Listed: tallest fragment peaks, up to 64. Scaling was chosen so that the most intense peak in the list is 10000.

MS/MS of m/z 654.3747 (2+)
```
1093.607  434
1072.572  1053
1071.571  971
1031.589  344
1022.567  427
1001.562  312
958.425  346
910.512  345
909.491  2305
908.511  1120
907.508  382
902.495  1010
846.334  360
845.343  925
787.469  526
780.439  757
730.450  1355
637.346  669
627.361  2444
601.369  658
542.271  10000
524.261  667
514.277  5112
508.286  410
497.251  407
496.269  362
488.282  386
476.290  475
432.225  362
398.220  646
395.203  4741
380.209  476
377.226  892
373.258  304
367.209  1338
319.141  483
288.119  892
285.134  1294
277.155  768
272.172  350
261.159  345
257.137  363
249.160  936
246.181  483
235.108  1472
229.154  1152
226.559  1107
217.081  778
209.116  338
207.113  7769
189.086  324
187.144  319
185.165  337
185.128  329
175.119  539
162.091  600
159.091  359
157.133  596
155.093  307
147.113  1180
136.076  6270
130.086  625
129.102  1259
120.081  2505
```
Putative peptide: no confident match

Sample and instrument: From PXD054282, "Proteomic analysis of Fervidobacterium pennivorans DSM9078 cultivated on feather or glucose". The biological material was derived from Fervidobacterium pennivorans DSM 9078. The sample: strain: DSM 9078; genome: CP003260. Enzymatic digestion was performed using trypsin. Mass spectrometer: Orbitrap Exploris 480.